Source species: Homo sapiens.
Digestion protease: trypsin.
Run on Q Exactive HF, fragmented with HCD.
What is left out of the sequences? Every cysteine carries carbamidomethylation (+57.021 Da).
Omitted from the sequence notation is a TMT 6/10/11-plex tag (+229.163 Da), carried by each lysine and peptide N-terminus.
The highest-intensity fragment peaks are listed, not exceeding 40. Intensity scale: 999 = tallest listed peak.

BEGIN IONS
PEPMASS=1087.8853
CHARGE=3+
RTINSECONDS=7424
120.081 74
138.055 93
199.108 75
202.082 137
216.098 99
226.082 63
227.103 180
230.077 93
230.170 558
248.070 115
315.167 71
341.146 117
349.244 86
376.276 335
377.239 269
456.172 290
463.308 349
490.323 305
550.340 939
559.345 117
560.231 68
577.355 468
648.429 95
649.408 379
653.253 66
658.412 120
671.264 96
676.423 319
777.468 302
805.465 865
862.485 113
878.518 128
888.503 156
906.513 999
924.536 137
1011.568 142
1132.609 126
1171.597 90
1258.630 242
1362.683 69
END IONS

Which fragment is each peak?
120.081 (imm(F)); 199.108 (TP internal); 202.082 (SN internal); 216.098 (SQ internal); 227.103 (PE internal); 230.077 (ND internal); 230.170 (tag ion); 248.070 (SC internal); 315.167 (LSN internal); 341.146 (PEN internal); 349.244 (a1); 376.276 (y1); 377.239 (b1); 456.172 (PEND internal); 463.308 (y2); 490.323 (b2); 550.340 (y3); 559.345 (b3-H2O); 577.355 (b3); 648.429 (a4); 649.408 (y4); 658.412 (b4-H2O); 671.264 (PENDSQ internal); 676.423 (b4); 777.468 (y5); 805.465 (b5); 878.518 (a6); 888.503 (b6-H2O); 906.513 (b6); 924.536 (y6); 1011.568 (y7); 1132.609 (b8); 1171.597 (y8); 1258.630 (y9)

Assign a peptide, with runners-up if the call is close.
FLSVETPENDSQLSNISCSFQVSSK - confident, 99%